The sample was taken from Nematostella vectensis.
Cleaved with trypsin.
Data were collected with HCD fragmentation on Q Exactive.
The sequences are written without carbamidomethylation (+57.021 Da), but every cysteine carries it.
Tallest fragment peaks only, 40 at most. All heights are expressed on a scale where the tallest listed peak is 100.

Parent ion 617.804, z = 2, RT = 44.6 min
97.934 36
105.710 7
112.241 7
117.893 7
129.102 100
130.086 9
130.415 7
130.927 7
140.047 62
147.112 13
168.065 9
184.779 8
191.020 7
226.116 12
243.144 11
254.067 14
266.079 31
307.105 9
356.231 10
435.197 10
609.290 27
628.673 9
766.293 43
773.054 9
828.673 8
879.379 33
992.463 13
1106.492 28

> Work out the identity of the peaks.
y1 = 147.11; y3 = 435.20; y6 = 766.29; y7 = 879.38; y8 = 992.46; y9 = 1106.49; b2 = 243.14; b3 = 356.23; y1-H2O = 129.10; y1-NH3 = 130.09; b2-NH3 = 226.12; precursor-NH3^2+ = 609.29

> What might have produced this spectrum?
KNILGNCCQK
How sure: 0.99

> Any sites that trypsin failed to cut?
No cut occurred after K1, so the count is 1.

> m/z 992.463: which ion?
The identity of the m/z 992.463 peak is y8: the last 8 residues (ILGNCCQK), charge 1+.